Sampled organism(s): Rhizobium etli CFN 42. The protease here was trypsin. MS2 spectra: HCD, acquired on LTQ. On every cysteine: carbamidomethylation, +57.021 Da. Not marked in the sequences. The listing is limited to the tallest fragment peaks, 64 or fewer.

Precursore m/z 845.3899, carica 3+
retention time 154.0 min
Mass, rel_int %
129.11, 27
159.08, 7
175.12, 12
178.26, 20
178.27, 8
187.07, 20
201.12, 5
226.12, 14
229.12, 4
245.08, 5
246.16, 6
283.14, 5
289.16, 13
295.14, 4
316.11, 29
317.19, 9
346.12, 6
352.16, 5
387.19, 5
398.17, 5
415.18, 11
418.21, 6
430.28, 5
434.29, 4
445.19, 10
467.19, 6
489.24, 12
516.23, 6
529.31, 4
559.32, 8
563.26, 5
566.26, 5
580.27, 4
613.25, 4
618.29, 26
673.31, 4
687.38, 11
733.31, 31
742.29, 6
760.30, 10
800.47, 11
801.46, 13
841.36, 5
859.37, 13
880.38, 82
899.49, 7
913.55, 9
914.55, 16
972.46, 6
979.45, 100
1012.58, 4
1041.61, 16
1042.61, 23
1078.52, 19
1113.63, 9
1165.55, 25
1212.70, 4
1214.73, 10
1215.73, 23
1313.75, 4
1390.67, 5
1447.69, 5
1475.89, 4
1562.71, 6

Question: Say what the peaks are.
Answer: a2 = 159.08 | y1 = 175.12 | b2 = 187.07 | int VT = 201.12 | int PQ = 226.12 | int EV = 229.12 | int DE = 245.08 | int GPQ = 283.14 | y2 = 289.16 | b3 = 316.11 | int TDE = 346.12 | a4 = 387.19 | int DGPQ = 398.17 | b4 = 415.18 | y3 = 418.21 | int EVTD = 445.19 | y4 = 489.24 | b5 = 516.23 | b6-H2O = 613.25 | y5 = 618.29 | y6 = 733.31 | b7-H2O = 742.29 | b7 = 760.30 | b8-H2O = 841.36 | b8 = 859.37 | y7 = 880.38 | b9 = 972.46 | y8 = 979.45 | y9 = 1078.52 | y10 = 1165.55 | y12 = 1390.67 | y13 = 1447.69 | y14 = 1562.71

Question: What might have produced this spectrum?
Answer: GEEVTDEVIDGPQSVVFDEAENR, probability 0.99

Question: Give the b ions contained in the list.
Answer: b2, b3, b4, b5, b7, b8 and b9.